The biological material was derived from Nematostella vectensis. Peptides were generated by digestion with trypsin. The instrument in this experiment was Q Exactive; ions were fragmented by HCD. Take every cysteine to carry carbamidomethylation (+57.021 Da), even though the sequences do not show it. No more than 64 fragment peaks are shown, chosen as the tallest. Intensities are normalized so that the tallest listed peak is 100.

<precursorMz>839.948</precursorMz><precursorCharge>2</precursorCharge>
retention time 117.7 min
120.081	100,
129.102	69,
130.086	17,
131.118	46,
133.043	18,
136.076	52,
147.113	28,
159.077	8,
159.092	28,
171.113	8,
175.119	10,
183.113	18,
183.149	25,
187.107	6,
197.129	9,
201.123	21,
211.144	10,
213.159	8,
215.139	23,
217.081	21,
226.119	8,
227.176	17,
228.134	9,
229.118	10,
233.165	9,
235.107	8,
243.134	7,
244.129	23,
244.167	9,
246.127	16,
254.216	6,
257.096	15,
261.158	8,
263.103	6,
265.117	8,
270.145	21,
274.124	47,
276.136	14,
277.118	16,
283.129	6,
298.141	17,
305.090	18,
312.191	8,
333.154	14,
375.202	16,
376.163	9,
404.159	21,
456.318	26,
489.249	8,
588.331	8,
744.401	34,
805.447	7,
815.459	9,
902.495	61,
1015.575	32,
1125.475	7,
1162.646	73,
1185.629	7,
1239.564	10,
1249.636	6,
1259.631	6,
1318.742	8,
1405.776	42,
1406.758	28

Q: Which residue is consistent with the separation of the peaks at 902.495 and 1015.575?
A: The gap is 113.080, which matches leucine or isoleucine (L/I), residue mass 113.084.

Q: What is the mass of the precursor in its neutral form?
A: 1677.881 Da, where the mass equals 2 times (m/z − 1.00728).

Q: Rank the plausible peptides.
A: LCSGVFLSNLNDLVK - 0.99

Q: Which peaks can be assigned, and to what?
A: 147.113 y1; 588.331 y5; 815.459 y7; 902.495 y8; 1015.575 y9; 1162.646 y10; 1318.742 y12; 1405.776 y13; 274.124 b2; 129.102 y1-18; 130.086 y1-17; 246.127 a2; 333.154 a3; 226.119 int(SGV-18); 244.129 int(SGV); 305.090 int(CSG); 404.159 int(CSGV); 120.081 immonium F; 133.043 immonium C(cam)

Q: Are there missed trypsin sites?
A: No site was missed.

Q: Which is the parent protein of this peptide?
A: Uncharacterized protein (NEMVEDRAFT_v1g142057, A7T1P3), residues 118 to 132.